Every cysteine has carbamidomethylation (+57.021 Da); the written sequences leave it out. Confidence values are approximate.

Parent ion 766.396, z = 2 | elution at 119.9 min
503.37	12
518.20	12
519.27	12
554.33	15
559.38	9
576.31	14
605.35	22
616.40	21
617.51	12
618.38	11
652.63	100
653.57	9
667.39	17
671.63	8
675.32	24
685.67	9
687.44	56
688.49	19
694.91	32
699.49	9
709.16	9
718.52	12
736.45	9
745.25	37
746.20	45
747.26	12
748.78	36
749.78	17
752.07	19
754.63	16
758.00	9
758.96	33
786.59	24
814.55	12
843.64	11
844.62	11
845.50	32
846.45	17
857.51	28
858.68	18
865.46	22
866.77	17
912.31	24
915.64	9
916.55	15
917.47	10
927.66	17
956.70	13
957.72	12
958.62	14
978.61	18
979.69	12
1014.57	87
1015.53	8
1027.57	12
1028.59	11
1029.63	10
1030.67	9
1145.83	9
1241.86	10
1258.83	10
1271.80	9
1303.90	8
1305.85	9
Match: (+43.01)-GM(+15.99)EQAVAVAIENLK (very likely)
Mods: carbamylation on the N-terminus and oxidation on M2
Molecular formula: C64H110N18O23S
Bond coverage: 7 of 13
Neutral mass: 1530.777 Da
What each peak is:
503.37	12 y(4)
518.20	12 ?
519.27	12 ?
554.33	15 ?
559.38	9 ?
576.31	14 b(5)
605.35	22 ?
616.40	21 y(5)
617.51	12 ?
618.38	11 ?
652.63	100 ?
653.57	9 ?
667.39	17 ?
671.63	8 ?
675.32	24 b(6)
685.67	9 ?
687.44	56 y(6)
688.49	19 y(6) isotope
694.91	32 ?
699.49	9 ?
709.16	9 ?
718.52	12 ?
736.45	9 ?
745.25	37 ?
746.20	45 b(7)
747.26	12 b(7) isotope
748.78	36 ?
749.78	17 ?
752.07	19 ?
754.63	16 ?
758.00	9 ?
758.96	33 ?
786.59	24 y(7)
814.55	12 ?
843.64	11 ?
844.62	11 ?
845.50	32 b(8)
846.45	17 b(8) isotope
857.51	28 y(8)
858.68	18 y(8) isotope
865.46	22 ?
866.77	17 ?
912.31	24 ?
915.64	9 ?
916.55	15 b(9)
917.47	10 b(9) isotope
927.66	17 ?
956.70	13 y(9)
957.72	12 ?
958.62	14 ?
978.61	18 ?
979.69	12 ?
1014.57	87 ?
1015.53	8 ?
1027.57	12 y(10)
1028.59	11 ?
1029.63	10 ?
1030.67	9 ?
1145.83	9 ?
1241.86	10 ?
1258.83	10 ?
1271.80	9 ?
1303.90	8 ?
1305.85	9 ?

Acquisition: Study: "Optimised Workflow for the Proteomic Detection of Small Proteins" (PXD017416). Sampled organism(s): Bacillus subtilis subsp. subtilis str. 168. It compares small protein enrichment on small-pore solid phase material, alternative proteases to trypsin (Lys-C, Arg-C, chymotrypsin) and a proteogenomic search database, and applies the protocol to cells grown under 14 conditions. Sample conditions: strain: 168 trp+; material: cells; extract: Lys-C digest; method: LTQ Orbitrap Elite, CID. Digestion enzyme: trypsin. Peptides were fragmented with CID. Fragment tolerance: 0.5 m/z.